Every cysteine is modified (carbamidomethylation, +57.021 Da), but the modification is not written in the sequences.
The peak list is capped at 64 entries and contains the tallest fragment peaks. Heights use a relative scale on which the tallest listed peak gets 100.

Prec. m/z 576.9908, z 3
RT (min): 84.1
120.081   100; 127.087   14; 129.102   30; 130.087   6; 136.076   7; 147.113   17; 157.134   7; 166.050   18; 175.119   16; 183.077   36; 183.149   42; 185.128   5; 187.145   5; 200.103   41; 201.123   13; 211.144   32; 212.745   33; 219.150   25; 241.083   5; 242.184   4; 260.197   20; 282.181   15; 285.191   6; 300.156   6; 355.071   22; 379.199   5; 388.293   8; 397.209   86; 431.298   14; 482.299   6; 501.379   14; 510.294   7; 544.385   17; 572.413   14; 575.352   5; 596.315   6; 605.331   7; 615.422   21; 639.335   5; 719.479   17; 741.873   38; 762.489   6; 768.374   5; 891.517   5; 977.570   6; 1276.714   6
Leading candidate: AQPLADIEEFALK(+43.01)IK - moderate
Measured neutral mass: 1727.951 Da
What each peak is:
- Imm-F, 120.081
- y1-H2O, 129.102
- y1-NH3, 130.087
- y1, 147.113
- b2-NH3, 183.077
- b2, 200.103
- y2, 260.197
- int. PLA, 282.181
- int. LAD, 300.156
- int. PLAD, 397.209
- y3, 431.298
- int. PLADI, 510.294
- y4, 544.385
- b6, 596.315
- y5, 615.422
- int. PLADIE, 639.335
- y6, 762.489
- y7, 891.517

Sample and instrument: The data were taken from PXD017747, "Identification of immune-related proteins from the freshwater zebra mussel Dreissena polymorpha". The sample originates from Dreissena polymorpha. Protein cleavage by trypsin. The mass spectrometer was Q Exactive HF.